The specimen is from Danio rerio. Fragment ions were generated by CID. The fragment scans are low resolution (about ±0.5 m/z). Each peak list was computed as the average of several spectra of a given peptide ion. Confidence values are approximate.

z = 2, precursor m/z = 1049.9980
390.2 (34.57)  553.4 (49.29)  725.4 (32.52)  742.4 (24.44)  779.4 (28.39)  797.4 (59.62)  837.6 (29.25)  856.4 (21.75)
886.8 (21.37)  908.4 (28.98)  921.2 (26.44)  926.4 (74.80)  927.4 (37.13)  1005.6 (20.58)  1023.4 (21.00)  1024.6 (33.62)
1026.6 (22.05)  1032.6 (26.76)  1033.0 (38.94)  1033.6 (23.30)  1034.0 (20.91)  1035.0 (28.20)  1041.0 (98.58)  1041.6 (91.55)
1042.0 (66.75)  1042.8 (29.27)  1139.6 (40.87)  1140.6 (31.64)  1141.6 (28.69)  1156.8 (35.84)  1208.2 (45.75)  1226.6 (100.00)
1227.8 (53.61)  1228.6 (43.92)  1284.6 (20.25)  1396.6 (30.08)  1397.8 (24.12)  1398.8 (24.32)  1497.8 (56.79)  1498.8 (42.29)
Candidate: QLSSSVTGLSNVEDEYSQR (strong, 90%)
Modified residues: none; Elemental formula: C86H139N25O36; Bond coverage: 8 of 18
Explained peaks: y3 = 390.2, y4 = 553.4, b8-H2O = 742.4, y6-H2O = 779.4, y6 = 797.4, b9-NH3 = 856.4, y7-H2O = 908.4, y7 = 926.4, y7+i = 927.4, precursor-H2O²⁺ = 1041.0, y9 = 1139.6, y9+i = 1140.6, y10 = 1226.6, b13-H2O = 1284.6, y12 = 1396.6, y13 = 1497.8, y13+i = 1498.8